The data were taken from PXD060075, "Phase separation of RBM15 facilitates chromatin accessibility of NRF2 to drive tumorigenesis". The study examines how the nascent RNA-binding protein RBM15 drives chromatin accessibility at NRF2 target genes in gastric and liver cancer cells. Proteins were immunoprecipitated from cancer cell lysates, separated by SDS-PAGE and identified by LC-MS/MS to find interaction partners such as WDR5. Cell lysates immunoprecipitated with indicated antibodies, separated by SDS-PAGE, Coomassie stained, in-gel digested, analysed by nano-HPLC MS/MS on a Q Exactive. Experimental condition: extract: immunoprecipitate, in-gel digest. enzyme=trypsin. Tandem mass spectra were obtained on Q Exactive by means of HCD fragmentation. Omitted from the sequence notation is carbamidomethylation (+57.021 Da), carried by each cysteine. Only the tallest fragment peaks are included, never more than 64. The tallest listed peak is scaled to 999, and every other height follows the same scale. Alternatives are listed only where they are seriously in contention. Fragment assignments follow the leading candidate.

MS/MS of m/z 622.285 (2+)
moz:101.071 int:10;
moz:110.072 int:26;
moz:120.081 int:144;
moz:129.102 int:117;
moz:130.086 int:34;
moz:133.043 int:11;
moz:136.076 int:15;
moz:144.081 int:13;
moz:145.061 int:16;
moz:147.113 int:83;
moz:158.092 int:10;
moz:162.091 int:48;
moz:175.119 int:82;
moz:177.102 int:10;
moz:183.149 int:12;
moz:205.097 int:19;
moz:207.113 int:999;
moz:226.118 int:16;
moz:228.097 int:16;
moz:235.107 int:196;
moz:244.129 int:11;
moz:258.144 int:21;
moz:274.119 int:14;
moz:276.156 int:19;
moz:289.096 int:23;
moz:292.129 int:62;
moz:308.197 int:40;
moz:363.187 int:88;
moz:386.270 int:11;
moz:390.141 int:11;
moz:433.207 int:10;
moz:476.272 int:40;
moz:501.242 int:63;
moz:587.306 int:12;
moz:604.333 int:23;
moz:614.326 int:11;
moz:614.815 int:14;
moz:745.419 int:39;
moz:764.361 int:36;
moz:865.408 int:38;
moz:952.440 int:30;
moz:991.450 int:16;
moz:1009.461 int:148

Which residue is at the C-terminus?
Lysine, symbol K.

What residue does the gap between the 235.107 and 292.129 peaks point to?
The separation is 57.022, consistent with glycine (G) at residue mass 57.021.

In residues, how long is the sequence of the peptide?
11 residues.

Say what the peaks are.
147.113	y1 +K
276.156	y2 +E
363.187	y3 +S
476.272	y4 +L
604.333	y5 +Q
764.361	y6 +C
865.408	y7 +T
433.207	y7²⁺
952.440	y8 +S
1009.461	y9 +G
235.107	b2 +SF
292.129	b3 +G
129.102	y1-H2O
130.086	y1-NH3
258.144	y2-H2O
587.306	y5-NH3
991.450	y9-H2O
274.119	b3-H2O
207.113	a2
145.061	GS internal
177.102	FG-CO internal
205.097	FG internal
289.096	CQ internal
390.141	TCQ internal
101.071	immonium Q
120.081	immonium F
133.043	immonium C(cam)

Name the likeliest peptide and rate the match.
SFGSTCQLSEK
Est. probability: 99%

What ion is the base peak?
m/z: 207.113 | Ion: a2 | Description: the first 2 residues (SF), charge 1+, minus CO